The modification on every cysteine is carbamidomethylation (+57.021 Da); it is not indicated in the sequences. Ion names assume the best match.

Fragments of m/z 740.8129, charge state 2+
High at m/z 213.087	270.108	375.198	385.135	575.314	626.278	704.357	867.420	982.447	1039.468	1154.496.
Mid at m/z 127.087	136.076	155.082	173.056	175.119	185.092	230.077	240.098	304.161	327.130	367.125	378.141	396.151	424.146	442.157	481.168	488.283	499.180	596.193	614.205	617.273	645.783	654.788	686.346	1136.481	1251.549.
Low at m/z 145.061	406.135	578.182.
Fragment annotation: y1 +R 175.119; y2 +E 304.161; y3 +A 375.198; y4 +L 488.283; y5 +S 575.314; y6 +E 704.357; y7 +Y 867.420; y8 +D 982.447; y9 +G 1039.468; y10 +D 1154.496; y11 +P 1251.549; y11(2+) 626.278; y12(2+) +G 654.788; b2 +N[Deamidated]G 173.056; b3 +G 230.077; b4 +P 327.130; b5 +D 442.157; b6 +G 499.180; b7 +D 614.205; y6-H2O 686.346; y10-H2O 1136.481; y11-H2O(2+) 617.273; y12-H2O(2+) 645.783; b5-H2O 424.146; b6-H2O 481.168; b7-H2O 596.193; a2 145.061; internal-GP-CO 127.087; internal-GP 155.082; internal-PD-CO 185.092; internal-PD 213.087; internal-GPD 270.108; internal-PDGD 385.135; Imm-Y 136.076
ID: N[Deamidated]GGPDGDYESLAER
Confidence: 0.99
Mods: deamidation on N1
Calculated monoisotopic mass: 1479.6114 Da
Explained intensity: 95%
Bonds covered: 12 of 13
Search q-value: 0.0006
Precursor neutral mass: 1479.611 Da
Order taken from the database: N1-G2

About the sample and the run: Organism: Segatella baroniae B14. The sample: strain: B14; material: cells; medium: M2-B. The peptides result from digestion with trypsin. Instrument and fragmentation method: Q Exactive HF, HCD.